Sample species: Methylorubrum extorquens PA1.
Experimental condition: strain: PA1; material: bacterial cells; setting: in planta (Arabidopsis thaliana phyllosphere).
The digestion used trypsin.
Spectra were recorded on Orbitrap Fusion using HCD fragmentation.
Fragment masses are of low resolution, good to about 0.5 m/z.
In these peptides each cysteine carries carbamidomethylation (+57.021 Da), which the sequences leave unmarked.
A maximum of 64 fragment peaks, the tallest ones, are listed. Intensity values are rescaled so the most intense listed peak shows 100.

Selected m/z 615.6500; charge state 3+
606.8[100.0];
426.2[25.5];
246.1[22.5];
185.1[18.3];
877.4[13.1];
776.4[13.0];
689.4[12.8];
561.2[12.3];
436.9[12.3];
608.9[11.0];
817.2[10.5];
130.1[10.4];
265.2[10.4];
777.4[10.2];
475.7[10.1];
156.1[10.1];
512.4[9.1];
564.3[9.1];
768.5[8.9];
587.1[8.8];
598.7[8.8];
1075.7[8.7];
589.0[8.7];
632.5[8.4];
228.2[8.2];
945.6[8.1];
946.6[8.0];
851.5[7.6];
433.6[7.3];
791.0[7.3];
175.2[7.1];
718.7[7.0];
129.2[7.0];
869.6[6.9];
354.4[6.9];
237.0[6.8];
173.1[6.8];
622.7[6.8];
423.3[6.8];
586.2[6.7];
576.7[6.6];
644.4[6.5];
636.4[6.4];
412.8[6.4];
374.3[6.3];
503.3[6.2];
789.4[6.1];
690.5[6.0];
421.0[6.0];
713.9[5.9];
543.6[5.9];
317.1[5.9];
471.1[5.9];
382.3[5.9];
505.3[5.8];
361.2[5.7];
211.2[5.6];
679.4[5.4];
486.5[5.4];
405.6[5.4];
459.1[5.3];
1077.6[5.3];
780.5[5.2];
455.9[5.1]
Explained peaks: 175.2 -> y_1+ +R, 246.1 -> y_2+ +A, 361.2 -> y_3+ +D, 561.2 -> y_5+ +AE, 632.5 -> y_6+ +A, 689.4 -> y_7+ +G, 776.4 -> y_8+ +S, 877.4 -> y_9+ +T, 1077.6 -> y_11+ +TV, 426.2 -> b_5+, 768.5 -> b_8+ +TLQ, 869.6 -> b_9+ +T, 228.2 -> y_2-H2O+, 851.5 -> b_9-H2O+, 475.7 -> b_10-H2O++, 690.5 -> y_7+ M+1
Call: APTGVTLQTVTSGAAEDAR 0.99
Molecular formula: C76H129N23O30 | Organism: Methylorubrum extorquens | Neutral mass: 1843.928 Da